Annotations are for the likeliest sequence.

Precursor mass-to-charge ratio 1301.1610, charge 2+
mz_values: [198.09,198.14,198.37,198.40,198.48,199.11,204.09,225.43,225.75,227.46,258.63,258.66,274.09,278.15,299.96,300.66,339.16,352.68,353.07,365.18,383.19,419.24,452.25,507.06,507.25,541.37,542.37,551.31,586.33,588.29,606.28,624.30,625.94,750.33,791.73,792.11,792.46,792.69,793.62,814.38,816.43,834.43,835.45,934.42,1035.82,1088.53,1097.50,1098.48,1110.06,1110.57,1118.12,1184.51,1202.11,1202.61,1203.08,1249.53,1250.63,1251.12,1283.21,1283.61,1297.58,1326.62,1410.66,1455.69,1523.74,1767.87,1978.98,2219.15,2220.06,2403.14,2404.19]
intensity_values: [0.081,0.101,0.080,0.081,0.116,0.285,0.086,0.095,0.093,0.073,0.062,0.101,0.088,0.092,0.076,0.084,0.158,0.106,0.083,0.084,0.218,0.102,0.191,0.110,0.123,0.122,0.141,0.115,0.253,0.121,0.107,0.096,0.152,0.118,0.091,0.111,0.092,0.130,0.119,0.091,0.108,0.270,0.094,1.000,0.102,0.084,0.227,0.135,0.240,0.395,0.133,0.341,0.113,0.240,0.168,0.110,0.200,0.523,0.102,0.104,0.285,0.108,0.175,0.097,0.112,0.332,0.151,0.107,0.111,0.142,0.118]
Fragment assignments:
m/z 750.33: y10
m/z 934.42: y12 +PS
m/z 1097.50: y13 +Y
m/z 1184.51: y14 +S
m/z 1297.58: y15 +L
m/z 1410.66: y16 +L
m/z 1523.74: y17 +L
m/z 1767.87: y19 +PF
m/z 2219.15: y24
m/z 1110.06: y24++
m/z 1202.11: y26++ +PS
m/z 1250.63: y27++ +P
m/z 199.11: b2 +TP
m/z 383.19: b4 +PS
m/z 624.30: b7 +PGS
m/z 834.43: b9 +PL
m/z 278.15: b3-H2O
m/z 365.18: b4-H2O
m/z 606.28: b7-H2O
m/z 816.43: b9-H2O
m/z 339.16: PSPG internal
m/z 452.25: PGSPL internal
m/z 1110.57: y24++ isotope
m/z 1202.61: y26++ isotope
m/z 1251.12: y27++ isotope
Best match: TPPSPGSPLPFLLLSYPSGGGGSSGSGK
Reliability: fairly high, 90%
Mods: none | Calculated monoisotopic mass: 2600.3122 Da | Cleavages seen: 12 of 27 | Protein: Isoform 2 of Protein RUFY3 (RUFY3, Q7L099-2) | Residues: 91-118 | Species: Homo sapiens | Residues the ladder does not order: P3-S4, P5-S7, P8-L9, P10-F11, P17-S18, G19-K28

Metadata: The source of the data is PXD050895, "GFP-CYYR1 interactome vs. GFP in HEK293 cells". Source species: Homo sapiens. Recorded for this sample: strain: HEK293; material: cell lysate; extract: GFP-Trap affinity pull-down. Digestion protease: trypsin. The instrument in this experiment was Q Exactive HF-X; ions were fragmented by HCD.